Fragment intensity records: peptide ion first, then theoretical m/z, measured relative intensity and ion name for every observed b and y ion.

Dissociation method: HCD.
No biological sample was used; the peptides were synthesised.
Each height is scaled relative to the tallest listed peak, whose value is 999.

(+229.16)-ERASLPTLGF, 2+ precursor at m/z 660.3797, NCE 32
577.8402	999 [b(9)^2]
549.3295	949 [b(8)^2]
492.7874	819 [b(7)^2]
984.5676	490 [b(7)]
786.4671	420 [b(5)]
534.2922	230 [y(5)]
223.1077	220 [y(2)]
442.2636	220 [b(6)^2]
166.0863	190 [y(1)]
1097.6516	170 [b(8)]
393.7372	130 [b(5)^2]
1154.6731	120 [b(9)]
673.3831	80 [b(4)]
336.1918	70 [y(3)]
515.3139	40 [b(2)]
586.3510	40 [b(3)]
647.3763	30 [y(6)]
961.5466	30 [y(9)]
359.2128	20 [b(1)]

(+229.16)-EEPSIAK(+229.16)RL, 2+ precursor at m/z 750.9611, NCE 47
359.2128	999 [b(1)]
488.2554	569 [b(2)]
1013.6669	270 [y(7)]
672.3402	210 [b(4)]
785.4243	110 [b(5)]
288.2030	80 [y(2)]
585.3082	80 [b(3)]
507.3371	70 [y(7)^2]
716.4980	70 [y(4)]
856.4614	60 [b(6)]
1142.7095	60 [y(8)]
1213.7192	60 [b(7)]
645.4609	30 [y(3)]
829.5821	30 [y(5)]
571.8584	20 [y(8)^2]
607.3633	20 [b(7)^2]
685.4138	20 [b(8)^2]
916.6141	20 [y(6)]

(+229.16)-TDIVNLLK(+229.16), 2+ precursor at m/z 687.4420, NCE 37
446.2448	999 [b(2)]
376.2757	919 [y(1)]
559.3289	440 [b(3)]
716.4868	400 [y(4)]
489.3598	380 [y(2)]
885.5243	380 [b(6)]
658.3973	340 [b(4)]
772.4402	340 [b(5)]
928.6393	280 [y(6)]
815.5552	250 [y(5)]
998.6083	220 [b(7)]
602.4438	190 [y(3)]
331.2179	170 [b(1)]
1043.6663	90 [y(7)]

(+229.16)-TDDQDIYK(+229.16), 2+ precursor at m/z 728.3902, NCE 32
561.2718	999 [b(3)]
804.3573	999 [b(5)]
652.4232	749 [y(3)]
895.5087	609 [y(5)]
446.2448	500 [b(2)]
376.2757	430 [y(1)]
1010.5356	360 [y(6)]
539.3391	350 [y(2)]
917.4413	260 [b(6)]
1080.5046	230 [b(7)]
1125.5625	160 [y(7)]
767.4501	140 [y(4)]
331.2179	130 [b(1)]
689.3303	110 [b(4)]